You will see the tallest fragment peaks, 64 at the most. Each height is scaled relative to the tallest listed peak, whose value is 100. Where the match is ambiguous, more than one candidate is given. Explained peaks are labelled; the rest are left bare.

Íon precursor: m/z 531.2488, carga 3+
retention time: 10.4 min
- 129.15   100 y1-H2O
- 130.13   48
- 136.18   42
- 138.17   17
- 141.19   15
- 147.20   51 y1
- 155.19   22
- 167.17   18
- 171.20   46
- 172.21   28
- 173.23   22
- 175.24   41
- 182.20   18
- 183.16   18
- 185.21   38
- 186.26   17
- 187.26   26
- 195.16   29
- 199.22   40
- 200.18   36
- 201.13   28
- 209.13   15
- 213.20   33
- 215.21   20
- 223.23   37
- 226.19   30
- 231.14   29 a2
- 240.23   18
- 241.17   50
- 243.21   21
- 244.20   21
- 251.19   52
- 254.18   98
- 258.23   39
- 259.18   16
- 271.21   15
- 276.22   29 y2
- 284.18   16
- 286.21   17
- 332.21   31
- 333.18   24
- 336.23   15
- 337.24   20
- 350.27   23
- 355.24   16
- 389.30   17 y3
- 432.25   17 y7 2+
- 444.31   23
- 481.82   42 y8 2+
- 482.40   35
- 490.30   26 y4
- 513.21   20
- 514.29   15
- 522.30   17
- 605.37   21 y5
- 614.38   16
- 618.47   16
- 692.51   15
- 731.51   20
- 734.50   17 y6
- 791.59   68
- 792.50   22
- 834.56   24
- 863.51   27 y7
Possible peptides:
1. EEENKVEEDTLEK	0.99
Modifications: none; Chemical formula: C65H106N16O30; Theoretical neutral mass: 1590.7261 Da; Precursor mass error: -0.9 ppm; Intensity explained: 20%; Bonds covered: 8 of 12; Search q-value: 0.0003; Protein: Eukaryotic translation initiation factor 3 subunit G (408386, A0A7M7R2L8); Organism: Apis mellifera

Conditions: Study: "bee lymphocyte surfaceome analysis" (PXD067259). Source organism: Apis mellifera. Recorded for this sample: material: hemocytes; extract: cell-surface tryptic shaving peptides. Proteins were cut into peptides with trypsin. Instrument used: Orbitrap Exploris 240. Fragmentation used: HCD. The fragment scans are low resolution (about ±0.5 m/z).